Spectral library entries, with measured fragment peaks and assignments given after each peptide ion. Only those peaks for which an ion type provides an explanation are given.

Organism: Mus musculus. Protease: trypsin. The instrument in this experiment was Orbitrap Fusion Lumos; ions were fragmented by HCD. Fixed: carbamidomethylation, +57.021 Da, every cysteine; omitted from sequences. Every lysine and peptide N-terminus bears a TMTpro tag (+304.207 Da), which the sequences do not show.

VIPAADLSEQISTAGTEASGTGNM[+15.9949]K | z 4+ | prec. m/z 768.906
BEGIN PEAKS
1. 159.077   38 = int GT
2. 189.087   37 = int ST
3. 201.123   100 = int LS
4. 217.082   118 = int SE
5. 229.118   47 = int DL
6. 240.098   62 = int EQ-H2O
7. 240.135   37 = int PAA
8. 258.108   60 = int EQ
9. 305.215   63 = tag ion
10. 345.141   112 = int SEQ
11. 355.161   348 = int PAAD
12. 376.288   39 = a1
13. 404.283   250 = b1
14. 435.738   38 = y5++
15. 451.320   389 = y1
16. 455.243   41 = y6-H2O++
17. 468.244   48 = int PAADL
18. 498.760   38 = y7-H2O++
19. 517.367   999 = b2
20. 534.358   86 = y2-CH4SO
21. 598.355   133 = y2
22. 648.399   50 = y3-CH4SO
23. 685.457   226 = b4
24. 705.421   162 = y4-CH4SO
25. 712.400   96 = y3
26. 756.495   217 = b5
27. 806.469   46 = y5-CH4SO
28. 863.492   84 = y6-CH4SO
29. 870.466   96 = y5
30. 871.522   778 = b6
31. 927.491   157 = y6
32. 950.524   108 = y7-CH4SO
33. 984.606   241 = b7
34. 996.513   51 = y7-H2O
35. 1014.523   143 = y7
36. 1021.561   52 = y8-CH4SO
37. 1053.628   41 = b8-H2O
38. 1071.640   89 = b8
39. 1085.556   75 = y8
40. 1200.681   92 = b9
41. 1328.741   53 = b10
END PEAKS
Probability correct: 99%

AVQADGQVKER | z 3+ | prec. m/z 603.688
BEGIN PEAKS
1. 175.119   361 = y1
2. 305.215   167 = tag ion
3. 348.257   53 = a1
4. 376.251   339 = b1
5. 475.320   295 = b2
6. 510.810   999 = y6++
7. 667.870   60 = y9++
8. 674.417   87 = b4
9. 717.405   80 = y10++
10. 719.437   83 = y3-NH3
11. 789.441   479 = b5
12. 974.529   64 = b7
13. 1020.613   185 = y6
14. 1135.638   99 = y7
15. 1206.680   122 = y8
16. 1317.707   51 = y9-NH3
17. 1334.727   108 = y9
18. 1433.804   60 = y10
END PEAKS
Probability correct: 99%